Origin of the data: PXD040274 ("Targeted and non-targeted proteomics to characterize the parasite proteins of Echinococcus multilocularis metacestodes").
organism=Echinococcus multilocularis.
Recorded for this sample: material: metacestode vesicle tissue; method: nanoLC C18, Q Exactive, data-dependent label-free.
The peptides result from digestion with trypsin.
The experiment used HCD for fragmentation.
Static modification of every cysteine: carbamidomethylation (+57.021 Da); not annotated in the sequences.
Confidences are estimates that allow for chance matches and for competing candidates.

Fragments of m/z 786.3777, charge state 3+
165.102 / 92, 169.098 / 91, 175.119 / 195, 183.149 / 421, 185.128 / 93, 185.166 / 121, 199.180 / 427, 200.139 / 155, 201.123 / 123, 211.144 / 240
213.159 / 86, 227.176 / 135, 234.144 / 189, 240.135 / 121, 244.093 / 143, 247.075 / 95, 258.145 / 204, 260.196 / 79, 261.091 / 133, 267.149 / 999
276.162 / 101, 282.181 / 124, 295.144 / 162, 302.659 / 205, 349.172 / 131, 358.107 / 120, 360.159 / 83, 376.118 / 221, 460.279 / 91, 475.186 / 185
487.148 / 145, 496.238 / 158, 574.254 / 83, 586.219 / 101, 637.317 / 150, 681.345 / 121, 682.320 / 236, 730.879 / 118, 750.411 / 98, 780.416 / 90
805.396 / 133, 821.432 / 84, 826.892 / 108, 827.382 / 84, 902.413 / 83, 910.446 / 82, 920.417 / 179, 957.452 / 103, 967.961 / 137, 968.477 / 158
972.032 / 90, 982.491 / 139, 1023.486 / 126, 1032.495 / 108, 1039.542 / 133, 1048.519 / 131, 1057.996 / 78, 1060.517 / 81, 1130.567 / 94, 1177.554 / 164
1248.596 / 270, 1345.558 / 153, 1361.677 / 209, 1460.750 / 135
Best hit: FFQDMEVVLAEKDSEEALEK
Match probability: 0.99
Lower-ranked matches: nothing close
Elemental formula: C104H161N23O37S | Calculated monoisotopic mass: 2356.1144 Da | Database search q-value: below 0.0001 | Protein: COP9 signalosome complex subunit 4 (EmuJ_000688950, A0A068Y3M9) | Residues: 7-26 | Taxon: Echinococcus multilocularis | Order taken from the database: M5-E6, S14-E16, A17-K20
Assignments: 258.145 [y2-H2O], 267.149 [a2], 295.144 [b2], 358.107 [internal DME-H2O], 360.159 [internal MEV], 376.118 [internal DME], 460.279 [y4], 475.186 [internal DMEV], 681.345 [y12++], 730.879 [y13++], 780.416 [y14++], 805.396 [y7], 902.413 [y8-H2O], 910.446 [y16++], 920.417 [y8], 967.961 [y17++], 1023.486 [y18-NH3++], 1032.495 [b18-H2O++], 1048.519 [y9], 1177.554 [y10], 1248.596 [y11], 1361.677 [y12], 1460.750 [y13]